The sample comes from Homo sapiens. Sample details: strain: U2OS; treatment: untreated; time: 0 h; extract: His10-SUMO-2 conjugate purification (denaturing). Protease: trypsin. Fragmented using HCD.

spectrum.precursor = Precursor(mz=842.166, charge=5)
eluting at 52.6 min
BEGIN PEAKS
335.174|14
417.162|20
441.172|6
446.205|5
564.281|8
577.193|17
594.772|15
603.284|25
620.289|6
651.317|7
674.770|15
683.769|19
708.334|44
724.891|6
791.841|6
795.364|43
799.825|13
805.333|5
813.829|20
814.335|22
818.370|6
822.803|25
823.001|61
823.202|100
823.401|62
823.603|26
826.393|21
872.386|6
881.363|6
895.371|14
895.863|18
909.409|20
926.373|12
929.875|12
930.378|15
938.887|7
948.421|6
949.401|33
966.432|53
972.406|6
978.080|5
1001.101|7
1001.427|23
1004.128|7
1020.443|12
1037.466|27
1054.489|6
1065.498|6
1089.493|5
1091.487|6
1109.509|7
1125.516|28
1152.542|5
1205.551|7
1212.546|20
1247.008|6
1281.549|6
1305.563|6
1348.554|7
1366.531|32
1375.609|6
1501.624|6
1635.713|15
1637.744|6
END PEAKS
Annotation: {"335.174": "y3", "441.172": "b4", "446.205": "y4-NH3", "564.281": "y5", "594.772": "y13-NH3^2+", "603.284": "y13^2+", "651.317": "y6", "674.770": "b11-H2O^2+", "683.769": "b11^2+", "708.334": "y7", "795.364": "y8", "813.829": "b13^2+", "814.335": "b13^2+ M+1", "895.371": "b14^2+", "909.409": "y9", "929.875": "b15-H2O^2+", "930.378": "b15-H2O^2+ M+1", "938.887": "b15^2+", "948.421": "y10-H2O", "949.401": "y10-NH3", "966.432": "y10", "1020.443": "y11-NH3", "1037.466": "y11", "1091.487": "y12-NH3", "1205.551": "y13", "1366.531": "b11", "1501.624": "b26^2+"}
Best match: ESHSPYYHSYDPYYSPSYMHPGQ[Deamidated]VGAPAAGNSGSTQGMK
Probability correct: 50%
Close rivals: ESHSPYYHSYDPYYSPSYMHPGQVGAPAAGNSGSTQGMK via the M+1 peak - 35%
The 1 Da shift has two readings: isotope or deamidation.
From protein: Zinc finger protein 608 (ZNF608, Q9ULD9)